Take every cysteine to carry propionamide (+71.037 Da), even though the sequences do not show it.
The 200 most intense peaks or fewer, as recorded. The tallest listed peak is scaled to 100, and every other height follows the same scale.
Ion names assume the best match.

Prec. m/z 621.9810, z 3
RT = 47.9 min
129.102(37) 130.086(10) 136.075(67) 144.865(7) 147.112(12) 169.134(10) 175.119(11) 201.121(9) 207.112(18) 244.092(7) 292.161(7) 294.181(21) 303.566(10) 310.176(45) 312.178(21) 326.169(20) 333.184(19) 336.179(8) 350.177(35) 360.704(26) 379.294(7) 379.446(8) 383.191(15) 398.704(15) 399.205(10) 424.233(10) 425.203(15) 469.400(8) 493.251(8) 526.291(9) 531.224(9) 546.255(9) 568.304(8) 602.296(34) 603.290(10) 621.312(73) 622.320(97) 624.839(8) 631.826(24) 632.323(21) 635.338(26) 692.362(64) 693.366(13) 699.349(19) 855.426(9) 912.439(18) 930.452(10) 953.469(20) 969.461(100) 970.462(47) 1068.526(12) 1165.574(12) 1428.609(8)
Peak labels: 147.112 [y1 +K], 310.176 [y2 +Y], 425.203 [y3 +D], 635.338 [y5 +PI], 692.362 [y6 +G], 855.426 [y7 +Y], 912.439 [y8 +G], 969.461 [y9 +G], 1068.526 [y10 +V], 1165.574 [y11 +P], 631.826 [y12^2 +P], 546.255 [y15^3 +QDM], 602.296 [b5], 699.349 [b6 +P], 350.177 [b6^2], 398.704 [b7^2 +P], 129.102 [y1-H2O], 130.086 [y1-NH3], 244.092 [internal QD], 294.181 [internal PPV], 326.169 [internal PID], 383.191 [internal GPID], 136.075 [imm. Y], 399.205 [b7^2+i], 632.323 [y12^2+i], 693.366 [y6+i], 970.462 [y9+i]
Call: VKQDMPPVGGYGPIDYK
Probability: 99%
Modified residues: none
Precursor mass error: -1.3 ppm
Backbone bonds with an ion: 12 of 16
Observed mass: 1862.921 Da

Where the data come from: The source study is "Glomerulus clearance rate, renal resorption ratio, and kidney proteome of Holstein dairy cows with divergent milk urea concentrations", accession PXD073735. The biological material was derived from Bos taurus. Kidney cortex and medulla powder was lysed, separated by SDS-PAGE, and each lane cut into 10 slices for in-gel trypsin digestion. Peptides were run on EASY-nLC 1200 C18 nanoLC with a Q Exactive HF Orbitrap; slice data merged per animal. Experimental condition: strain: German Holstein; material: kidney cortex and medulla; medium: total mixed ration, 15% crude protein. The peptides come from proteins digested with trypsin. Instrument: Q Exactive HF.